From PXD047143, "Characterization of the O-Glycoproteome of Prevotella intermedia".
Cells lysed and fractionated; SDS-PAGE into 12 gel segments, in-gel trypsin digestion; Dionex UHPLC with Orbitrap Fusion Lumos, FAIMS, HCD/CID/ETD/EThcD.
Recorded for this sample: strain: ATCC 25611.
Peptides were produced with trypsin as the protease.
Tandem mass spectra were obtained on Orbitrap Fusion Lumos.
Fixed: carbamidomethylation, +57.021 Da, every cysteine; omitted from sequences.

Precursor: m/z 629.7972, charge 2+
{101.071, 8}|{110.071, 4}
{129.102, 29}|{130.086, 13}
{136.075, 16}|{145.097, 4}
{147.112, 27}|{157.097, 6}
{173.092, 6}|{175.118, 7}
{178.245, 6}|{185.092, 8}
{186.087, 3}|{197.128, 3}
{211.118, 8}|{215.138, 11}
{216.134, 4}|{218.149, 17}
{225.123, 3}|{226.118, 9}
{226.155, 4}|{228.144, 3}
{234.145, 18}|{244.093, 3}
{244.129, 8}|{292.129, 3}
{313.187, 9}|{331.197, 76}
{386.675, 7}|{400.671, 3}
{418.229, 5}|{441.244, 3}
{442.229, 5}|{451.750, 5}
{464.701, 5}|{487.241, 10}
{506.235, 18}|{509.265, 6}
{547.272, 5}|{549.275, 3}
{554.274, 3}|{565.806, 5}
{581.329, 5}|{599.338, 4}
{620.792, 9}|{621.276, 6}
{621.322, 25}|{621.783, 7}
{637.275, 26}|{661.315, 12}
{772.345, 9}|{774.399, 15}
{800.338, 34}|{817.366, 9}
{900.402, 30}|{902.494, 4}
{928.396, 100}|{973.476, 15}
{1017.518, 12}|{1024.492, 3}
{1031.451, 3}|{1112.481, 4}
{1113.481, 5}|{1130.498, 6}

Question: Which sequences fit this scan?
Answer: ARYDMYQPSK, almost certain, 99%

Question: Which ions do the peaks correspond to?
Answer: 147.112 = y1, 234.145 = y2, 331.197 = y3, 1031.451 = y8, 228.144 = b2, 506.235 = b4, 637.275 = b5, 800.338 = b6, 400.671 = b6^2+, 928.396 = b7, 464.701 = b7^2+, 1112.481 = b9, 129.102 = y1-18, 130.086 = y1-17, 216.134 = y2-18, 313.187 = y3-18, 441.244 = y4-18, 442.229 = y4-17, 211.118 = b2-17, 772.345 = a6, 900.402 = a7, 620.792 = p-18^2+, 157.097 = internal-PS-28, 185.092 = internal-PS, 226.118 = internal-QP, 292.129 = internal-YQ, 101.071 = imm Q, 136.075 = imm Y, 1113.481 = b9 iso1
Likely interfering peptide: ELDKLNEAEAK (2+), giving 218.149 = y2, 418.229 = y4, 547.272 = y5, 599.338 = b5, 661.315 = y6, 774.399 = y7, 902.494 = y8, 1017.518 = y9